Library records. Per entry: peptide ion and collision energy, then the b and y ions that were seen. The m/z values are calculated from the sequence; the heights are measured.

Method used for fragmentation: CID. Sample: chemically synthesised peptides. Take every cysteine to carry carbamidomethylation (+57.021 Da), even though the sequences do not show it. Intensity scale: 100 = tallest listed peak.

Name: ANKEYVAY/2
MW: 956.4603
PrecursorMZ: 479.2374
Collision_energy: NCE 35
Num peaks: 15
182.081 69 y1+
186.087 6 b2+
253.118 48 y2+
314.182 3 b3+
352.187 9 y3+
353.182 3 b6++
388.701 20 b7++
443.225 6 b4+
515.250 4 y4+
606.288 14 b5+
644.293 5 y5+
705.357 64 b6+
772.388 18 y6+
776.394 100 b7+
886.430 2 y7+

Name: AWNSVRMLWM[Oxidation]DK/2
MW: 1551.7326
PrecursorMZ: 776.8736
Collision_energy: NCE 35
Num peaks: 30
258.124 13 b2+
262.140 21 y2+
357.688 8 b6++
372.167 5 b3+
409.175 26 y3+
420.193 5 y6++
423.208 11 b7++
459.199 5 b4+
498.244 18 y7++
547.778 11 y8++
558.267 24 b5+
572.790 8 b9++
591.294 11 y9++
595.254 50 y4+
646.307 18 b10++
648.315 53 y10++
703.821 26 b11++
708.339 24 y5+
714.368 32 b6+
741.355 37 y11++
839.379 16 y6+
845.409 29 b7+
958.493 100 b8+
995.480 34 y7+
1094.549 13 y8+
1144.572 74 b9+
1181.581 16 y9+
1291.607 24 b10+
1295.624 24 y10+
1406.634 45 b11+

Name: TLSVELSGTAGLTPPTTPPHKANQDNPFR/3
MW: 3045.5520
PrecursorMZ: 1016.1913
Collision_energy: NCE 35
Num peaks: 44
419.240 1 y3+
530.282 2 b5+
533.283 8 y4+
545.275 2 y9++
613.805 2 y10++
643.366 2 b6+
648.310 1 y5+
662.331 1 y11++
710.858 25 y12++
730.398 2 b7+
761.381 3 y13++
776.369 2 y6+
787.420 2 b8+
811.905 3 y14++
860.432 3 y15++
888.467 5 b9+
890.411 3 y7+
908.958 100 y16++
959.504 49 b10+
961.449 8 y8+
979.515 7 b20++
1043.563 2 b21++
1044.535 54 y19++
1080.053 16 y20++
1089.544 2 y9+
1129.610 5 b12+
1130.577 14 y21++
1136.103 4 b23++
1159.088 44 y22++
1200.132 1 b24++
1202.604 52 y23++
1226.603 2 y10+
1230.658 7 b13+
1257.645 4 b25++
1259.146 15 y24++
1314.667 9 b26++
1323.655 18 y11+
1327.710 2 b14+
1363.193 2 b27++
1373.201 5 y26++
1416.717 11 y27++
1420.708 2 y12+
1436.727 3 b28++
1626.859 2 b17+

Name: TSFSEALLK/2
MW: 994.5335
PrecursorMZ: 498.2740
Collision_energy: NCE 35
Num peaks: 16
147.113 2 y1+
189.087 28 b2+
260.197 7 y2+
336.155 3 b3+
373.281 3 y3+
404.234 25 y7++
423.187 4 b4+
444.318 6 y4+
447.750 3 y8++
552.230 1 b5+
573.361 9 y5+
660.393 38 y6+
736.351 3 b7+
807.461 100 y7+
849.435 6 b8+
894.493 5 y8+

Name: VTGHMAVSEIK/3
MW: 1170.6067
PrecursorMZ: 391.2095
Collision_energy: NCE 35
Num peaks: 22
130.602 1 y2++
147.113 2 y1+
195.123 1 y3++
201.123 12 b2+
260.197 28 y2+
263.626 2 b5++
288.174 2 y5++
299.144 3 b6++
323.692 2 y6++
348.679 3 b7++
395.204 1 b4+
456.716 12 b9++
457.742 8 y8++
476.271 8 y4+
486.253 78 y9++
513.258 2 b10++
536.776 100 y10++
575.340 8 y5+
597.281 4 b6+
646.377 4 y6+
696.350 2 b7+
777.417 3 y7+

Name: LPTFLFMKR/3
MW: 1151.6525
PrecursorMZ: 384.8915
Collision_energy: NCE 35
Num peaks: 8
175.119 2 y1+
211.144 6 b2+
347.707 100 y5++
421.241 5 y6++
434.254 2 y3+
471.765 37 y7++
520.292 94 y8++
581.323 1 y4+